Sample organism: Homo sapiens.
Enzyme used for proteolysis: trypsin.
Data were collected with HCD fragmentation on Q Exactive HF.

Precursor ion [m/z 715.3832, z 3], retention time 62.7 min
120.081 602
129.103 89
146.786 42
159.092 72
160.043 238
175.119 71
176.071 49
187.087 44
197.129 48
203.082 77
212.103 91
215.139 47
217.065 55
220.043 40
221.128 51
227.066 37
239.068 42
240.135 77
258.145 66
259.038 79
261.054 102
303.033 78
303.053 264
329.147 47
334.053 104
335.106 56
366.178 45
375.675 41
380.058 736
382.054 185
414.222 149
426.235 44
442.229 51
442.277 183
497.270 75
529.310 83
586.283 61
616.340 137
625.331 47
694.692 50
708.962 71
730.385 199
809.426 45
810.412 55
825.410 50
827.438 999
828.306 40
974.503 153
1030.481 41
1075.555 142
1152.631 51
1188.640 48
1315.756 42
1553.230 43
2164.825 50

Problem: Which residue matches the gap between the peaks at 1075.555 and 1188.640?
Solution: The spacing of 113.085 matches leucine or isoleucine (L/I), whose residue mass is 113.084.

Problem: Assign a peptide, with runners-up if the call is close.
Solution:
#1 ASVSGIQAELLTFPNSSPGLR: 0.99

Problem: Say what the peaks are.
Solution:
y1 175.119
y4 442.277
y5 529.310
y6 616.340
y7 730.385
y8 827.438
y8^2+ 414.222
y9 974.503
y10 1075.555
y11 1188.640
b3 258.145
y8-H2O 809.426
y8-NH3 810.412
b3-H2O 240.135
b6-H2O 497.270
b7-H2O 625.331
b9-H2O 825.410
b12-H2O 1152.631
internal LT-H2O 197.129
internal PN 212.103
internal LT 215.139
internal QAE 329.147
internal IQAE 442.229
F immonium 120.081

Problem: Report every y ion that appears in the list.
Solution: y1, y4, y5, y6, y7, y8, y9, y10 and y11.

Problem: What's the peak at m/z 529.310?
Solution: It is y5 at m/z 529.310: the last 5 residues (SPGLR), charge 1+.

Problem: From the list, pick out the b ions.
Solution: b3.

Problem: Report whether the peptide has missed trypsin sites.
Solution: None.